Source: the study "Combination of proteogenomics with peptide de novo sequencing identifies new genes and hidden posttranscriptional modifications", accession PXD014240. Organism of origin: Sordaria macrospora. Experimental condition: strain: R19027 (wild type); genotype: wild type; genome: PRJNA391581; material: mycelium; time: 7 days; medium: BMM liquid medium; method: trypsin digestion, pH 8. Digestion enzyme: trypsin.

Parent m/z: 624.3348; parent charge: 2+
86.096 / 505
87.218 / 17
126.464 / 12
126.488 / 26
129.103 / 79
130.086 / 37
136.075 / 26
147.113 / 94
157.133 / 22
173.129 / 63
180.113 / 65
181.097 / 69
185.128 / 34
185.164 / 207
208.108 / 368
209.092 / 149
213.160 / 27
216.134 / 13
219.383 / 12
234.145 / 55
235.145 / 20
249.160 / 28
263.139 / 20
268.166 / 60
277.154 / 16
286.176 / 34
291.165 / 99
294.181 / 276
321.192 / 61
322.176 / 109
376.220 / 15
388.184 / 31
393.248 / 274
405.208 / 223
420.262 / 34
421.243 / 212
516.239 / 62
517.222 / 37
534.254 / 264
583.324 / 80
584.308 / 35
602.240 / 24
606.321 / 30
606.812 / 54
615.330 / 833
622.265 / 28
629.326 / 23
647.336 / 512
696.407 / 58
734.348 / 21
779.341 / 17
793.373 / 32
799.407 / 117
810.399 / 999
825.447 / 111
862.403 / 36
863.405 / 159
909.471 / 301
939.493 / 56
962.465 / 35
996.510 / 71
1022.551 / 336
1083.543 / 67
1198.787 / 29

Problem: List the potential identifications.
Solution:
  QPIVYIENGSK, probability 99%

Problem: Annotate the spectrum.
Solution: 147.11 = y1 +K, 234.15 = y2 +S, 291.17 = y3 +G, 405.21 = y4 +N, 534.25 = y5 +E, 647.34 = y6 +I, 810.40 = y7 +Y, 909.47 = y8 +V, 1022.55 = y9 +I, 129.10 = y1-H2O, 130.09 = y1-NH3, 216.13 = y2-H2O, 388.18 = y4-NH3, 516.24 = y5-H2O, 517.22 = y5-NH3, 629.33 = y6-H2O, 793.37 = y7-NH3, 208.11 = b2-H2O, 209.09 = b2-NH3, 321.19 = b3-H2O, 322.18 = b3-NH3, 420.26 = b4-H2O, 421.24 = b4-NH3, 583.32 = b5-H2O, 584.31 = b5-NH3, 696.41 = b6-H2O, 825.45 = b7-H2O, 939.49 = b8-H2O, 996.51 = b9-H2O, 1083.54 = b10-H2O, 615.33 = prec-H2O++, 185.16 = int. IV-CO, 213.16 = int. IV, 235.15 = int. VY-CO, 249.16 = int. YI-CO, 263.14 = int. VY, 277.15 = int. YI, 86.10 = imm. L/I, 136.08 = imm. Y

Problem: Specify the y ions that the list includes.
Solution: y1, y2, y3, y4, y5, y6, y7, y8 and y9.